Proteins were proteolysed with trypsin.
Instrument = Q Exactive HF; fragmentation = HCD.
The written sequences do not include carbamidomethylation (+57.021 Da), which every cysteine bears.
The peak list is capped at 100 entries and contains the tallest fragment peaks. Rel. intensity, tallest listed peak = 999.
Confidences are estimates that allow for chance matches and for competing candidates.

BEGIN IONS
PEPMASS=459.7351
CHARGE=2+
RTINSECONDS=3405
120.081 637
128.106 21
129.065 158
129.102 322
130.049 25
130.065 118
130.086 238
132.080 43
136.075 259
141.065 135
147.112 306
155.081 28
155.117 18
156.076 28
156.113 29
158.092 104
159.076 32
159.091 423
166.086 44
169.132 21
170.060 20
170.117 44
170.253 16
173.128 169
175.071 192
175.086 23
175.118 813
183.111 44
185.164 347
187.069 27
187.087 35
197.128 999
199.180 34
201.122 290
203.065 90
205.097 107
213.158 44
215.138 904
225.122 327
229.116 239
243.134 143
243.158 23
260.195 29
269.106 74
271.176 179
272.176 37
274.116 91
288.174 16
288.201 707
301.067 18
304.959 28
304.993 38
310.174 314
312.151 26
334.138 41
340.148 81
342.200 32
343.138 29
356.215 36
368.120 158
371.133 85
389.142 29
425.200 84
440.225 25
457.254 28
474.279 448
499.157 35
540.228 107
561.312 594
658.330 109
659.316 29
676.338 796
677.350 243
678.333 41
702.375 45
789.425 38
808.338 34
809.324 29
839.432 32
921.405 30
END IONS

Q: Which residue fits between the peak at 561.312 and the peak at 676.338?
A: gap=115.026; residue=aspartate (D); residue mass=115.027

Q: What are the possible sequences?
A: ELDSWLR, confident, 99%

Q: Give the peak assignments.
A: y1-17 at 158.092 | W immonium at 159.091 | internal-DS-28 at 175.071 | y1 at 175.118 | internal-LD-28 at 201.122 | internal-DS at 203.065 | a2 at 215.138 | b2-18 at 225.122 | internal-LD at 229.116 | b2 at 243.134 | y2-17 at 271.176 | internal-SW at 274.116 | y2 at 288.201 | b3-18 at 340.148 | internal-DSW-18 at 371.133 | internal-DSW at 389.142 | y3-17 at 457.254 | y3 at 474.279 | y4 at 561.312 | y5-18 at 658.330 | y5-17 at 659.316 | y5 at 676.338 | y6 at 789.425

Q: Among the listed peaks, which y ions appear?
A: y1, y2, y3, y4, y5 and y6.

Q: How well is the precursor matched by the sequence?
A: Error -5.5 ppm vs. calculated m/z 459.7376.

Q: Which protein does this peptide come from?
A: Nesprin-2 (Syne2, Q6ZWQ0), residues 1902 to 1908.

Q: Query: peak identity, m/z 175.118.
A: m/z 175.118 is assigned as y1, that is, the last residue (R), charge 1+.